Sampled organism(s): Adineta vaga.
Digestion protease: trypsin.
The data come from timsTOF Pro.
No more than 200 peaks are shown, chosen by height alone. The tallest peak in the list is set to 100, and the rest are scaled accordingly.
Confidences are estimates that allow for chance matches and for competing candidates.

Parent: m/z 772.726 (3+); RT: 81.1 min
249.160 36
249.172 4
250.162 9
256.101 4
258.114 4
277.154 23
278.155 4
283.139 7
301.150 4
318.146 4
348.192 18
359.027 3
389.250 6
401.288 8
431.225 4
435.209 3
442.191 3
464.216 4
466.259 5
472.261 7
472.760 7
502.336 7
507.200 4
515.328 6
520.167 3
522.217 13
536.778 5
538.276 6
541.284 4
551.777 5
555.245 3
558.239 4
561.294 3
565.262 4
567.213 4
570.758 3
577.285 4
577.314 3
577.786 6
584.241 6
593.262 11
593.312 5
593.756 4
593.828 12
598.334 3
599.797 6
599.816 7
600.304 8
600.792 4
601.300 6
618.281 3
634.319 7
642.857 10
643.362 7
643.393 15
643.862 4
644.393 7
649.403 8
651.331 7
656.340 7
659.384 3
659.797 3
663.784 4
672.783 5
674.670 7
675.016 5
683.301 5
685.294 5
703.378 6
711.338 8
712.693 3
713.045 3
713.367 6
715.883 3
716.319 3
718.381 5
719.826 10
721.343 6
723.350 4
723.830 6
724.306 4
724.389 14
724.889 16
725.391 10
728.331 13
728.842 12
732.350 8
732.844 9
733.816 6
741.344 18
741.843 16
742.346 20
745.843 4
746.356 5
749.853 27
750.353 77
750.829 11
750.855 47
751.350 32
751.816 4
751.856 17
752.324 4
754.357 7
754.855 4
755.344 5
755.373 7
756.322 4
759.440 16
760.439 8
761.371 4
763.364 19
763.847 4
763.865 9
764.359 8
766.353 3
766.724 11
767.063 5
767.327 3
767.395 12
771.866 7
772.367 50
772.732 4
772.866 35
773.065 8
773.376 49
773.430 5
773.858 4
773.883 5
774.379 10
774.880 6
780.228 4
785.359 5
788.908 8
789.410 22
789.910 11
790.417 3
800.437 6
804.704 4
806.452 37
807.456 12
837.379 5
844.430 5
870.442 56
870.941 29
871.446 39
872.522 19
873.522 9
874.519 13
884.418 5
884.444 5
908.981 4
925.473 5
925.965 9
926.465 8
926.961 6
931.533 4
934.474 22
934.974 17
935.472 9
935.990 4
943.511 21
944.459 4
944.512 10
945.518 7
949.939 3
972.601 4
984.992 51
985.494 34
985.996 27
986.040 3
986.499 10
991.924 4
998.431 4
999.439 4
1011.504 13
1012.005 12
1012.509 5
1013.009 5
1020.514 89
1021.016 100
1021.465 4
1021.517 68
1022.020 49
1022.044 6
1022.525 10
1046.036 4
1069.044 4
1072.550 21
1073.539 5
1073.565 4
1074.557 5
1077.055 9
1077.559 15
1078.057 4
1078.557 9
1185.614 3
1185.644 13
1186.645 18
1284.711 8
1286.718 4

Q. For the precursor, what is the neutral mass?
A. 2315.156 Da, calculated as (m/z − 1.00728) × 3.

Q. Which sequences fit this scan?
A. YLATQYEYVIEHYQNIIR
Conf.: very strong

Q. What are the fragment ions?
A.
- a2, 249.160
- a2 13C, 250.162
- b2, 277.154
- b2 13C, 278.155
- internal ATQ-18, 283.139
- internal ATQ, 301.150
- b3, 348.192
- y3, 401.288
- b4-18, 431.225
- internal ATQY, 464.216
- y7^2, 472.261
- y7^2 13C, 472.760
- y4, 515.328
- internal TQYE, 522.217
- y8^2, 536.778
- internal YEYV, 555.245
- y10^2, 642.857
- y10^2 13C, 643.362
- y5, 643.393
- y10^2 13C2, 643.862
- y5 13C, 644.393
- y11-17^2, 715.883
- y11^2, 724.389
- y11^2 13C, 724.889
- y11^2 13C2, 725.391
- parent-18^3, 766.724
- parent-18^3 13C, 767.063
- parent-18^3 13C2, 767.395
- parent^3, 772.732
- parent^3 13C, 773.065
- y12^2, 788.908
- y6, 806.452
- y6 13C, 807.456
- y13^2, 870.442
- y13^2 13C, 870.941
- y13^2 13C2, 871.446
- y14-18^2, 925.473
- y14-17^2, 925.965
- y14-17^2 13C, 926.465
- y14-17^2 13C2, 926.961
- y14^2, 934.474
- y14^2 13C, 934.974
- y14^2 13C2, 935.472
- y7, 943.511
- y7 13C, 944.512
- y7 13C2, 945.518
- b15-17^2, 949.939
- y15^2, 984.992
- y15^2 13C, 985.494
- y15^2 13C2, 985.996
- y15^2 13C3, 986.499
- y16-18^2, 1011.504
- y16-18^2 13C, 1012.005
- y16-18^2 13C2, 1012.509
- y16-18^2 13C3, 1013.009
- y16^2, 1020.514
- y16^2 13C, 1021.016
- y16^2 13C2, 1021.517
- y16^2 13C3, 1022.020
- y8, 1072.550
- y17^2, 1077.055
- y17^2 13C, 1077.559
- y17^2 13C2, 1078.057
- y17^2 13C3, 1078.557
- y9, 1185.644
- y9 13C, 1186.645
- y10, 1284.711

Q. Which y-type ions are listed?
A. y3, y4, y5, y6, y7, y8, y9, y10, y11, y12, y13, y14, y15, y16 and y17.